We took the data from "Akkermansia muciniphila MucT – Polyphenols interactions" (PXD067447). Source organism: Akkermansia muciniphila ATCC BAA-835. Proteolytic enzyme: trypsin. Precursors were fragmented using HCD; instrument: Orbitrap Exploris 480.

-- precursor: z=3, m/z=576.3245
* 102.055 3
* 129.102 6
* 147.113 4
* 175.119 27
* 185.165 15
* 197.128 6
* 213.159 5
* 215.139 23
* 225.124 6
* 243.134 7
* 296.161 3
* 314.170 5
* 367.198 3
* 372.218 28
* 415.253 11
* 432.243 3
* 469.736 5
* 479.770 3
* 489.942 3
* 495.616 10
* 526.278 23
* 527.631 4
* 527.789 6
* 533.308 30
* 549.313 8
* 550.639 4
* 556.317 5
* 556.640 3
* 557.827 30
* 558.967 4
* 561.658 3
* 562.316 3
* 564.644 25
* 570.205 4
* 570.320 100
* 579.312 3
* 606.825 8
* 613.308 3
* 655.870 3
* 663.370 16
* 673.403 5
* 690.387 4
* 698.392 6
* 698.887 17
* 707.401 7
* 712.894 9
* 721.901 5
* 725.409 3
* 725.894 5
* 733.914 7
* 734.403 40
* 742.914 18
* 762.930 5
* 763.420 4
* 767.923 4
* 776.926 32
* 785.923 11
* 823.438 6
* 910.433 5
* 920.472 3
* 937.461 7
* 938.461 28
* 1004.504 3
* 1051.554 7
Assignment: ELAALDRERQKLER
How sure: 0.99
Chemical formula: C72H127N25O24
Cleavages seen: 9 of 13
Source protein: Small ribosomal subunit protein uS2 (rpsB, B2UPX6)
Position in protein: 133-146
Species: Akkermansia muciniphila
Observed mass: 1725.952 Da
Stretches of unproven order: A4-D6, Q10-K11, L12-E13
Identified fragments:
ion	m/z
a1	102.055
y1	175.119
a2	215.139
b2-H2O	225.124
b2	243.134
b3-H2O	296.161
b3	314.170
b4-H2O	367.198
y6(2+)	415.253
y7(2+)	479.770
y12(3+)	495.616
b9(2+)	527.789
y13(3+)	533.308
y8-NH3(2+)	549.313
y8(2+)	557.827
precursor-H2O(3+)	570.320
y9-NH3(2+)	606.825
b6	613.308
b11(2+)	655.870
y10-NH3(2+)	663.370
y5	673.403
y11-H2O(2+)	698.392
y11-NH3(2+)	698.887
y11(2+)	707.401
y12-H2O(2+)	733.914
y12-NH3(2+)	734.403
y12(2+)	742.914
b13-H2O(2+)	767.923
b13(2+)	776.926